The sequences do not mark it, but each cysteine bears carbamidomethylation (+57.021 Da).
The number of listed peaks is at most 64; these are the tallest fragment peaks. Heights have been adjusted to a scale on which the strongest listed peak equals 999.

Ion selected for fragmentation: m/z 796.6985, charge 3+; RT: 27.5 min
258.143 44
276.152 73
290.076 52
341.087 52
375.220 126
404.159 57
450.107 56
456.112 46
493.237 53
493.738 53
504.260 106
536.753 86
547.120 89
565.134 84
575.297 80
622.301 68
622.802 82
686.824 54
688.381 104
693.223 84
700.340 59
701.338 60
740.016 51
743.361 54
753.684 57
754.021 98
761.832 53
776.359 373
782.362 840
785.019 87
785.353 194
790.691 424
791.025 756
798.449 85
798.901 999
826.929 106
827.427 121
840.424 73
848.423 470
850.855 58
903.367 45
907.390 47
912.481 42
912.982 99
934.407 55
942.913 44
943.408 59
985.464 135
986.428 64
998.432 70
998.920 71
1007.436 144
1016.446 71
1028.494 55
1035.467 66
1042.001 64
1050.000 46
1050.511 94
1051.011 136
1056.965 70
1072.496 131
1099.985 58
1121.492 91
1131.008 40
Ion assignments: 258.14 -> y2-H2O, 276.15 -> y2, 290.08 -> b2, 375.22 -> y3, 450.11 -> b3, 493.24 -> y8²⁺, 493.74 -> y8²⁺ isotope, 504.26 -> y4, 536.75 -> y9²⁺, 547.12 -> b4-H2O, 565.13 -> b4, 575.30 -> y5, 622.30 -> y10²⁺, 622.80 -> y10²⁺ isotope, 686.82 -> y11²⁺, 688.38 -> y6, 693.22 -> b5, 700.34 -> y17³⁺, 743.36 -> y12²⁺, 753.68 -> y18³⁺, 754.02 -> y18³⁺ isotope, 761.83 -> b12-H2O²⁺, 790.69 -> prec-H2O³⁺, 791.03 -> prec-NH3³⁺, 848.42 -> y7, 850.86 -> b13²⁺, 903.37 -> b7, 907.39 -> b14²⁺, 912.48 -> y15²⁺, 934.41 -> b15-NH3²⁺, 942.91 -> b15²⁺, 943.41 -> b15²⁺ isotope, 985.46 -> y8, 998.43 -> b8-H2O, 998.92 -> b16-NH3²⁺, 1007.44 -> b16²⁺, 1016.45 -> b8, 1050.00 -> y17²⁺, 1050.51 -> y17²⁺ isotope, 1051.01 -> y17²⁺ 2nd isotope, 1056.97 -> b17²⁺, 1072.50 -> y9, 1121.49 -> b18²⁺
Assignment: ECCDKPLLEK[Carbamyl]SHCIAEVEK
Confidence in the match: 90%
Modifications: carbamylation on K10
Formula: C98H162N28O35S3
Calculated monoisotopic mass: 2387.0920 Da
Share of listed intensity explained: 57%
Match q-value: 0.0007
Observed mass: 2387.074 Da

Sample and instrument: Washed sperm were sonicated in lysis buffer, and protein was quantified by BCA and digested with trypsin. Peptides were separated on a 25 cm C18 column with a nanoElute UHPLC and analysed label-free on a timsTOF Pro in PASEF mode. Sample details: organism: Macaca fascicularis; material: sperm. Digest: trypsin. For these measurements the instrument was timsTOF Pro.